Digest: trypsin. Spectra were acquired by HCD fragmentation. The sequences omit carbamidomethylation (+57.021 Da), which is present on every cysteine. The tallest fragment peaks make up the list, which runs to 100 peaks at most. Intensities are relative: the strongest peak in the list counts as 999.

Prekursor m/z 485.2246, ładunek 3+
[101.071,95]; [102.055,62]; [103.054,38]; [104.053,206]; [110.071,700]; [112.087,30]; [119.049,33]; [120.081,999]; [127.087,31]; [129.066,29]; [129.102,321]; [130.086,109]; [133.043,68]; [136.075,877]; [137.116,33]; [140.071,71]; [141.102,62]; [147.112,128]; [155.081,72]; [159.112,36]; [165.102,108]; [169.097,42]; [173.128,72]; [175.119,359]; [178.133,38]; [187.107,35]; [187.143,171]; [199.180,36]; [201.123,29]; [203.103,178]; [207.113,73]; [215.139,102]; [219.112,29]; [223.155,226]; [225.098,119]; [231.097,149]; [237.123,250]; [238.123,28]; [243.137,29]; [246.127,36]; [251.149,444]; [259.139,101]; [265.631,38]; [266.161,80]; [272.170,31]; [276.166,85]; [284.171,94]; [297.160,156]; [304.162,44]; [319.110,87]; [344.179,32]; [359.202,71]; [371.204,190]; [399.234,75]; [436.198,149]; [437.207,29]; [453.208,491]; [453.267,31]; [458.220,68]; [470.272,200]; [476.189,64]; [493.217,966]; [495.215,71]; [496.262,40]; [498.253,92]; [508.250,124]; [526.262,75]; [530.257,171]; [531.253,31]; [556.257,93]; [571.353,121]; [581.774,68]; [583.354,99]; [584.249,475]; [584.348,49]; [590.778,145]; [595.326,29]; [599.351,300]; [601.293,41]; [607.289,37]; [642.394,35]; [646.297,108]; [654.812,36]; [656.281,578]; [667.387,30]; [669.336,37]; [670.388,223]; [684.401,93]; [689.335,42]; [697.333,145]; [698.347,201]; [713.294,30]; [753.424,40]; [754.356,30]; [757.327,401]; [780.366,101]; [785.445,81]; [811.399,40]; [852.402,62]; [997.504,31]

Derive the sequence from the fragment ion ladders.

The precursor, m/z 485.2246 with charge state 3+, has neutral mass 1452.652 Da.

Reading from the C-terminal end, the y series starts at water plus a proton (19.018):
y1 175.119: +156.101 = R
y2 276.166: +101.047 = T
y3 436.198: +160.032 = C(+57.02)
y4 493.217: +57.019 = G
y5 656.281: +163.064 = Y
y6 757.327: +101.046 = T
What is left from the last y ion to MH+: 696.33 = an unresolved gap

b series | from N-terminus | start H+ (1.007):
b2 251.149: +250.142 = a gap that may be H + L/I (this step gives no order)
b4 453.208: +202.059 = a gap that may be A + M, or D + S (this step gives no order)
b5 584.249: +131.041 = M
b6 697.333: +113.084 = L/I

Sequence with mass gaps: (250.142 Da)(202.059 Da)MLTYGCTR. L is written for L/I.

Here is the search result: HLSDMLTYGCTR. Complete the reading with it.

The gap of 250.142 is HL, calculated 250.143.
The gap of 202.059 is SD, calculated 202.059.
Total: 1452.649 Da calculated, 1452.652 Da from the precursor.

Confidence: 0.99
Annotation: 175.119 is y1, 276.166 is y2, 436.198 is y3, 493.217 is y4, 656.281 is y5, 757.327 is y6, 251.149 is b2, 453.208 is b4, 584.249 is b5, 697.333 is b6, 259.139 is y2-17, 476.189 is y4-17, 852.402 is y7-18, 780.366 is b7-18, 223.155 is a2, 556.257 is a5, 669.336 is a6, 173.128 is internal-LS-28, 187.143 is internal-LT-28, 201.123 is internal-LS, 215.139 is internal-LT, 104.053 is Imm-M, 110.071 is Imm-H, 112.087 is Imm-R-17, 133.043 is Imm-C(cam), 136.075 is Imm-Y